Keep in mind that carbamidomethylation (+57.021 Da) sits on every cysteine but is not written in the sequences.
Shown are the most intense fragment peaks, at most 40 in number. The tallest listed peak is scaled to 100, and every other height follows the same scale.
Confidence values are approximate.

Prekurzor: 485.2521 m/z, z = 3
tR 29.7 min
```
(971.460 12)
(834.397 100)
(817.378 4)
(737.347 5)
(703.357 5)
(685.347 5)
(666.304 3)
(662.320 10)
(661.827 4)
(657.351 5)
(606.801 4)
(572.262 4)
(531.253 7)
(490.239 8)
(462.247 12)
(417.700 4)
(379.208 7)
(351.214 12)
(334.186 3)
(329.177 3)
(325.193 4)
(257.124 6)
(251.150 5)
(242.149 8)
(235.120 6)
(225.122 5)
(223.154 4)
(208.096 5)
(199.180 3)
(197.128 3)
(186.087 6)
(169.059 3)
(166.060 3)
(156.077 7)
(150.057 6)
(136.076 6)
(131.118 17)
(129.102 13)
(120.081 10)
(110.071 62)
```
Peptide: LQGALHPARCSLM
P(correct): 99%
Modifications: only the fixed ones; Precursor error: +1.0 ppm; Share of listed intensity explained: 68%; Bond coverage: 6 of 12; Measured neutral mass: 1452.734 Da; Residues whose order the peaks leave open: L1-Q2, G3-L5, R9-L12
Peak labels:
- 150.057: y1
- 666.304: y5
- 737.347: y6
- 834.397: y7
- 417.700: y7^2
- 971.460: y8
- 606.801: y11^2
- 242.149: b2
- 817.378: y7-17
- 661.827: y12-18^2
- 662.320: y12-17^2
- 225.122: b2-17
- 186.087: int. QG
- 223.154: int. LH-28
- 235.120: int. HP
- 251.150: int. LH
- 257.124: int. QGA
- 379.208: int. GALH
- 572.262: int. PARCS
- 685.347: int. PARCSL
- 110.071: immonium H

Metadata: The sample: run type: standard. The technique used to fragment the peptides was HCD. Source: synthetic peptides.